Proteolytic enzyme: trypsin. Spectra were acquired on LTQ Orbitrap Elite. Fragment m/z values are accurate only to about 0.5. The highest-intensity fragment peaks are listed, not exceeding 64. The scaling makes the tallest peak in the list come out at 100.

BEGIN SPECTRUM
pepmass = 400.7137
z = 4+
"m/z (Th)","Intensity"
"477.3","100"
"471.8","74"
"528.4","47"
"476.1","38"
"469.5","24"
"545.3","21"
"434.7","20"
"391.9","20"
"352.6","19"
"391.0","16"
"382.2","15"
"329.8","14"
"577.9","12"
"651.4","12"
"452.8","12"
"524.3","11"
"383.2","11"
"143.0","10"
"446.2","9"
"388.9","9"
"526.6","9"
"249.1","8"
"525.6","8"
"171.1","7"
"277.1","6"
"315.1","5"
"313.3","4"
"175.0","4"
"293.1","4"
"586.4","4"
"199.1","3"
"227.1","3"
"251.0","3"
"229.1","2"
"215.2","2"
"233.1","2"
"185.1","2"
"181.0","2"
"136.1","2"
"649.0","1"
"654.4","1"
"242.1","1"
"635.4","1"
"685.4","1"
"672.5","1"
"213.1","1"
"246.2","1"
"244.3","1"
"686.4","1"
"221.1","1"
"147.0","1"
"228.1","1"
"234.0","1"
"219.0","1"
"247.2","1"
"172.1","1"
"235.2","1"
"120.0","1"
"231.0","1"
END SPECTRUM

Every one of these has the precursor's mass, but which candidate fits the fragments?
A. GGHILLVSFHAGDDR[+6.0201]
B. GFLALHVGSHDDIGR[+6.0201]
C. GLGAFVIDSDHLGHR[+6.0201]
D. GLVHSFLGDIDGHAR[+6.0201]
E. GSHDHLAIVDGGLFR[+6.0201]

C, that is, GLGAFVIDSDHLGHR[+6.0201]. Matched fragment ions of the b and y series: 2 for A, 4 for B, 17 for C, 7 for D and 4 for E.

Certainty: secure
Interpreted peaks:
y5^2	313.3
y8^2	471.8
y8^3	315.1
y9^2	528.4
y9^3	352.6
y10^2	577.9
y11^2	651.4
y11^3	434.7
y13^3	477.3
b2	171.1
b5	446.2
b6	545.3
b7^2	329.8
a2	143.0